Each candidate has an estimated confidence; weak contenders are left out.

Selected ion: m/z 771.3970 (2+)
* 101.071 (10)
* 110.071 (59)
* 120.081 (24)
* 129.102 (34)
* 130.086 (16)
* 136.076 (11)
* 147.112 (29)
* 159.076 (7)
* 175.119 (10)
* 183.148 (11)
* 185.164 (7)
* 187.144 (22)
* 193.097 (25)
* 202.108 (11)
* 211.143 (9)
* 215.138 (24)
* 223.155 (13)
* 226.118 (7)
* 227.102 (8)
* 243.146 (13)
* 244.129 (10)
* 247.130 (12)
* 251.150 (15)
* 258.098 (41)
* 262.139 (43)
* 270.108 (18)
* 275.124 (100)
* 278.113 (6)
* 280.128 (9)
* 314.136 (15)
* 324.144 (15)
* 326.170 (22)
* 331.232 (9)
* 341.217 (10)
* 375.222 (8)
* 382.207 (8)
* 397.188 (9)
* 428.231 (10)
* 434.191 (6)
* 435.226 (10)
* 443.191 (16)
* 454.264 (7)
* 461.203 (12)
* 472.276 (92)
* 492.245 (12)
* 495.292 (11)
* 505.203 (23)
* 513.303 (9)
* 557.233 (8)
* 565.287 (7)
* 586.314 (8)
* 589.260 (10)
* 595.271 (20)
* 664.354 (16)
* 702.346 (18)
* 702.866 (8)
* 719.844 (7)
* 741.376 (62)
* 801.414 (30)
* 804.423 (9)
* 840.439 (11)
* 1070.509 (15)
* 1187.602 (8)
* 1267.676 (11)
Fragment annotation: 147.112 -> y1; 262.139 -> y2; 375.222 -> y3; 472.276 -> y4; 741.376 -> y7; 840.439 -> y8; 1267.676 -> y11; 702.866 -> y12++; 275.124 -> b2; 461.203 -> b3; 589.260 -> b4; 702.346 -> b5; 801.414 -> b6; 1070.509 -> b9; 129.102 -> y1-H2O; 130.086 -> y1-NH3; 244.129 -> y2-H2O; 454.264 -> y4-H2O; 443.191 -> b3-H2O; 247.130 -> a2; 183.148 -> internal PL-CO; 211.143 -> internal PL; 270.108 -> internal PGD; 324.144 -> internal HW; 326.170 -> internal DPL; 341.217 -> internal QIV; 428.231 -> internal WQI; 565.287 -> internal HWQI; 595.271 -> internal PGDPLD; 101.071 -> immonium Q; 110.071 -> immonium H
Candidate peptides:
#1 HHWQIVPGDPLDK: 0.99
Elemental formula: C71H104N20O19; Calculated mass: 1540.7787 Da; Mass error: +0.5 ppm; Explained intensity: 64%; From protein: 116 kDa U5 small nuclear ribonucleoprotein component (EFTUD2, Q15029); Residues: 902-914

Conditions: Organism(s): Homo sapiens. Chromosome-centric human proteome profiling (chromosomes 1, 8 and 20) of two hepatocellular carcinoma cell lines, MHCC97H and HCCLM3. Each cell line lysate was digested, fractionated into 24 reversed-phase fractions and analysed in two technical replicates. Recorded for this sample: run type: fraction series; strain: HCCLM3; material: cells; health: hepatocellular carcinoma; method: Q Exactive, data-dependent LC-MS/MS. Fragmentation used: HCD.